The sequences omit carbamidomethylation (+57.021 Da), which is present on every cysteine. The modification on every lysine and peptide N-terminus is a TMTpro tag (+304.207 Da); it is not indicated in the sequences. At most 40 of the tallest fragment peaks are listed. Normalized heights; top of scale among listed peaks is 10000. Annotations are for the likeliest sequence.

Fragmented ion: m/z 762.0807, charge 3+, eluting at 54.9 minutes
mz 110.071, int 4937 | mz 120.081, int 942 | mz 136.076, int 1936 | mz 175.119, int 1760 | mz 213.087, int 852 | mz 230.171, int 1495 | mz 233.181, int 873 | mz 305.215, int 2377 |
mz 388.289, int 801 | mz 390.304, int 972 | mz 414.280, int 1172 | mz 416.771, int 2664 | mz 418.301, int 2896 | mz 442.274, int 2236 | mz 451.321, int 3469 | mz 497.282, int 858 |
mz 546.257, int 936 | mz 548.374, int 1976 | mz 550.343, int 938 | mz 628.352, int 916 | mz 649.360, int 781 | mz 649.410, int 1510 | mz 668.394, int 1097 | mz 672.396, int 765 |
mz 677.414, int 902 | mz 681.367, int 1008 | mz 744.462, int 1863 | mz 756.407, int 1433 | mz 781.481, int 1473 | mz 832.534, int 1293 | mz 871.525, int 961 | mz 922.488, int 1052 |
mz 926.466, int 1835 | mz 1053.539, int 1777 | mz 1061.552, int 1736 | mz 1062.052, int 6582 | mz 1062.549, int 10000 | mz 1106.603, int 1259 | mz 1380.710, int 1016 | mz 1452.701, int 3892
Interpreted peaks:
  451.32 y1+ +K
  548.37 y2+ +P
  832.53 y5+ +AGR
  416.77 y5++
  442.27 b1+ +H
  628.35 b2+ +W
  1452.70 b9+
  414.28 a1+
  756.41 parent-NH3+++
  110.07 immonium H
  120.08 immonium F
  305.22 cleaved tag
Leading candidate: HWPFMVVNDAGRPK with a sodium ion in place of a proton (+21.982 Da); the site is not settled, probability 40%
Precursor neutral mass: 2283.220 Da

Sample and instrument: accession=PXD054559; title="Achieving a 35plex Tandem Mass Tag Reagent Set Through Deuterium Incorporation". Sample organism: Homo sapiens. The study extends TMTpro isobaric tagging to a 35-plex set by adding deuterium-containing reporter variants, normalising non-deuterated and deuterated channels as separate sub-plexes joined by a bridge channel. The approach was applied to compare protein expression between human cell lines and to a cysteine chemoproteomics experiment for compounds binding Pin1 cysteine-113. Sample details: material: cells. Digestion protease: trypsin. How were the ions fragmented? By HCD.